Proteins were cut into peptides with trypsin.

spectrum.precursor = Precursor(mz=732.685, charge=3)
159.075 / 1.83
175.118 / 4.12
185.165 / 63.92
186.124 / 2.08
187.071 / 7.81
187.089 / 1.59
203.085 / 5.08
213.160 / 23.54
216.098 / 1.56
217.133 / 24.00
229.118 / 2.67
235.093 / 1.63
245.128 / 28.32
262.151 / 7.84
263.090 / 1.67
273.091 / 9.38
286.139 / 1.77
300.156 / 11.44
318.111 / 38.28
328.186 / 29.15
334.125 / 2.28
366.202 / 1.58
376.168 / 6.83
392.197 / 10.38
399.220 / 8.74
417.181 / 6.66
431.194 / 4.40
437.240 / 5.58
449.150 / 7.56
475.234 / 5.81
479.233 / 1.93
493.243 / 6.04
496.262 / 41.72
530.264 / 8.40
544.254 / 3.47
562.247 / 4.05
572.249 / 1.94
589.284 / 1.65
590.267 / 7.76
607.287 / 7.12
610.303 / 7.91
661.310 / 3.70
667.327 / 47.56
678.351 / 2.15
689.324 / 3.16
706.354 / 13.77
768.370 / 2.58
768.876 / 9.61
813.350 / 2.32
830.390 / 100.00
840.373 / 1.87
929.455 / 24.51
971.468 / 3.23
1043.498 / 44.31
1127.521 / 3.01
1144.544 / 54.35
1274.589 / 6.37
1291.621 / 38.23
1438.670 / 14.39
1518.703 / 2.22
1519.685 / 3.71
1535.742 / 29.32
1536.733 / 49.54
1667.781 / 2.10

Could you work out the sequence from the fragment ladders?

The precursor has m/z 732.685 and charge 3+, which gives a neutral mass of 2195.033 Da.

y-ion series, C-terminus onward, starting at 19.018 (water plus a proton):
y1 175.118: +156.100 = R
y2 262.151: +87.033 = S
y4 496.262: +234.111 = perhaps A + Y, or F + S, or H + P (order unknown)
y5 610.303: +114.041 = N
y6 667.327: +57.024 = G
y7 830.390: +163.063 = Y
y8 929.455: +99.065 = V
y9 1043.498: +114.043 = N
y10 1144.544: +101.046 = T
y11 1291.621: +147.077 = F
y12 1438.670: +147.049 = F
y13 1535.742: +97.072 = P
Step from the final y ion to the whole peptide (MH+): 660.30 = a gap, left open

b series from the N-terminal end, starting value H+ (1.007):
b2 213.160: +212.153 = perhaps L/I + V (order unknown)
b3 328.186: +115.026 = D
b4 399.220: +71.034 = A
b5 530.264: +131.044 = M
b6 661.310: +131.046 = M

Together the steps give <gap 212.153>DAMMPFFTNVYGN<gap 234.111>SR, with each open stretch written as its mass.

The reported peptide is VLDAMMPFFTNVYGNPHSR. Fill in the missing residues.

212.153 Da is VL, whose residues add up to 212.152.
234.111 Da is PH, whose residues add up to 234.112.
Total: 2195.029 Da calculated, 2195.033 Da from the precursor.

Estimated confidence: 99%
Peak annotations:
- 830.39: y7
- 185.17: a2
- 1144.54: y10
- 1536.73: y13 M+1
- 667.33: y6
- 1043.50: y9
- 496.26: y4
- 318.11: internal-DAM
- 1291.62: y11
- 1535.74: y13
- 328.19: b3
- 245.13: y2-NH3
- 929.46: y8
- 213.16: b2
- 1438.67: y12
- 706.35: internal-PFFTNV
- 300.16: internal-LDA
- 392.20: internal-PFF
- 399.22: b4
- 530.26: b5
- 610.30: y5
- 262.15: y2
- 187.07: internal-DA
- 449.15: internal-DAMM
- 607.29: internal-PFFTN
- 376.17: internal-MPF
- 1274.59: y11-NH3
- 493.24: internal-PFFT
- 203.09: internal-AM
- 431.19: internal-LDAM
- 175.12: y1
- 661.31: b6
- 1127.52: y10-NH3
- 229.12: internal-LD
- 768.37: y13^2+
- 334.13: internal-AMM
- 1518.70: y13-NH3
- 479.23: y4-NH3
- 159.08: internal-DA-CO
- 263.09: internal-MM
- 235.09: internal-MM-CO
- 216.10: internal-TN